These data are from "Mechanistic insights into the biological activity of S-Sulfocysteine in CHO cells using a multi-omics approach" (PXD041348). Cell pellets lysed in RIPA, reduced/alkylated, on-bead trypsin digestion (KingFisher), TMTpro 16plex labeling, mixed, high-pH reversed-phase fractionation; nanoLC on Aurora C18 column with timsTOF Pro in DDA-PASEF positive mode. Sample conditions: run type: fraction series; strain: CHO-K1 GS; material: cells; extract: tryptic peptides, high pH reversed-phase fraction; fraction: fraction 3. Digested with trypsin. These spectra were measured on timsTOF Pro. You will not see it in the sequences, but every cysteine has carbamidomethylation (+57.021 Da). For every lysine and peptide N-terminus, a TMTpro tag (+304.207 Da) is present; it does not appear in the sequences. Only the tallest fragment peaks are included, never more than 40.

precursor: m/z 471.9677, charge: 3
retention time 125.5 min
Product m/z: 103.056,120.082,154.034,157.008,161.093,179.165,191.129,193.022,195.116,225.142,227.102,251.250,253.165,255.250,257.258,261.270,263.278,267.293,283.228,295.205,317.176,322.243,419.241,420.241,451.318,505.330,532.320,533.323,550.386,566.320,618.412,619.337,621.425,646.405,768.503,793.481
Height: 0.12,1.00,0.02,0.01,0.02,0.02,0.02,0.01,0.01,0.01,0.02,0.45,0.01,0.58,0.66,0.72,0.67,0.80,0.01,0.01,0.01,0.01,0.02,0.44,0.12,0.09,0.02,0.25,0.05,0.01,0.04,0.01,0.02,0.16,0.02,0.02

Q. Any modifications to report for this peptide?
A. No modification to report.

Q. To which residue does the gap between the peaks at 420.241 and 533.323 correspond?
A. Peak-to-peak difference 113.082; matches leucine or isoleucine (L/I), residue mass 113.084.

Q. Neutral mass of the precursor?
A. It comes to 1412.881 Da, via (m/z − 1.00728) × 3.

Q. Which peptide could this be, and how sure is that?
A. DIIFAVK 99%

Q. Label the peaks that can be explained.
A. immonium F at 120.08, b1 at 420.24, y1 at 451.32, a2 at 505.33, b2 at 533.32, y2 at 550.39, a3 at 618.41, y3 at 621.43, b3 at 646.41, b4 at 793.48

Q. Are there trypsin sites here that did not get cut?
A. It has none.

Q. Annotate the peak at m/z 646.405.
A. The m/z 646.405 peak is b3, meaning the first 3 residues (DII), charge 1+.